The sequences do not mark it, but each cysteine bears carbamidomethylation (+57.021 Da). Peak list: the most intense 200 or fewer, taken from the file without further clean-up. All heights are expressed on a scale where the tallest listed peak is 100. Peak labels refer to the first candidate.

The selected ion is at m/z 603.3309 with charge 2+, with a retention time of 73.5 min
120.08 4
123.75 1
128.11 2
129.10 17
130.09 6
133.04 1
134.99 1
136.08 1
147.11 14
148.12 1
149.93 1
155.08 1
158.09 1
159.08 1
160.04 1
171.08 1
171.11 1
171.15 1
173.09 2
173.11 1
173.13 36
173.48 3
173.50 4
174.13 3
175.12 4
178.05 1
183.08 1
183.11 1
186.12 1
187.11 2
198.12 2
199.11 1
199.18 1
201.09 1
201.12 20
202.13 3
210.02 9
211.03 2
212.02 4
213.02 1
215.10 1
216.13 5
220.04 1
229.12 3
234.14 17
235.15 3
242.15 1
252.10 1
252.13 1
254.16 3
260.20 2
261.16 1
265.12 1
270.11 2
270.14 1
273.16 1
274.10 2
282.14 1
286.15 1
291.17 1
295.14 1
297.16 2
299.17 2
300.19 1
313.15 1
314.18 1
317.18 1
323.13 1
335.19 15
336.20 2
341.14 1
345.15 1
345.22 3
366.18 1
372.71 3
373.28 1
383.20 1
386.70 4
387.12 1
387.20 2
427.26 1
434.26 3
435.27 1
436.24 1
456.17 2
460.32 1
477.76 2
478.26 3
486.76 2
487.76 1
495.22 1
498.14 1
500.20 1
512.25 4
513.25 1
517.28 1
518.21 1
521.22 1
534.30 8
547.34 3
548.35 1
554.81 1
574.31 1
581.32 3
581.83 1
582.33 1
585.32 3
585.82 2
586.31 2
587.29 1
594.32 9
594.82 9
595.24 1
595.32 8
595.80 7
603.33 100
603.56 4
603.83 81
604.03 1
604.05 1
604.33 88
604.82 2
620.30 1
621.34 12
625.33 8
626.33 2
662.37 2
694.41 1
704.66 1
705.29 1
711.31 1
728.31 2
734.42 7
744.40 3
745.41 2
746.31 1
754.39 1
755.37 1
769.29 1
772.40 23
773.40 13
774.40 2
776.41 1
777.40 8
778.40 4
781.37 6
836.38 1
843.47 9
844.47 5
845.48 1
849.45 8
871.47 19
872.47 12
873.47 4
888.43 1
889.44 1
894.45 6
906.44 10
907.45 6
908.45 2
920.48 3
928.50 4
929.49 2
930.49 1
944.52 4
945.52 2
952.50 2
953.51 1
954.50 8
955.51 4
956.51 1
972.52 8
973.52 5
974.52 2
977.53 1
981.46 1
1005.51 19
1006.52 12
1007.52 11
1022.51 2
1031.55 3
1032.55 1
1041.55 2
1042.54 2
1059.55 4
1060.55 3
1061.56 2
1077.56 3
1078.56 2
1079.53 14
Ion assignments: 147.11 -> y1, 234.14 -> y2, 335.19 -> y3, 434.26 -> y4, 581.32 -> y5, 291.17 -> y5^2+, 694.41 -> y6, 952.50 -> y8, 554.81 -> y9^2+, 254.16 -> b2, 383.20 -> b3, 512.25 -> b4, 625.33 -> b5, 772.40 -> b6, 386.70 -> b6^2+, 871.47 -> b7, 436.24 -> b7^2+, 972.52 -> b8, 486.76 -> b8^2+, 1059.55 -> b9, 129.10 -> y1-18, 130.09 -> y1-17, 216.13 -> y2-18, 317.18 -> y3-18, 366.18 -> b3-17, 495.22 -> b4-17, 754.39 -> b6-18, 755.37 -> b6-17, 954.50 -> b8-18, 477.76 -> b8-18^2+, 478.26 -> b8-17^2+, 1041.55 -> b9-18, 744.40 -> a6, 843.47 -> a7, 944.52 -> a8, 1031.55 -> a9, 594.32 -> p-18^2+, 603.33 -> p^2+, 120.08 -> immonium F, 148.12 -> y1 iso1, 235.15 -> y2 iso1, 336.20 -> y3 iso1, 387.20 -> b6^2+ iso1, 435.27 -> y4 iso1, 513.25 -> b4 iso1, 582.33 -> y5 iso1, 594.82 -> p-18^2+ iso1, 595.32 -> p-18^2+ iso2, 603.83 -> p^2+ iso1, 626.33 -> b5 iso1, 745.41 -> a6 iso1, 773.40 -> b6 iso1, 774.40 -> b6 iso2, 844.47 -> a7 iso1, 845.48 -> a7 iso2, 872.47 -> b7 iso1, 873.47 -> b7 iso2, 945.52 -> a8 iso1, 953.51 -> y8 iso1, 955.51 -> b8-18 iso1, 956.51 -> b8-18 iso2, 973.52 -> b8 iso1, 974.52 -> b8 iso2, 1032.55 -> a9 iso1, 1060.55 -> b9 iso1, 1061.56 -> b9 iso2
Top candidate: PREELFVTSK
Probability: 99%
Formula: C54H88N14O17 | Theoretical neutral mass: 1204.6452 Da | Mass error: +1.7 ppm | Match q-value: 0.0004 | Measured neutral mass: 1204.647 Da | Order not shown by the fragments: none

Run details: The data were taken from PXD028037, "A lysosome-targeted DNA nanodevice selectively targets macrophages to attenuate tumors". Species of origin: Mus musculus. Cleaved with trypsin. Instrument: Orbitrap Fusion Lumos; fragmentation: HCD.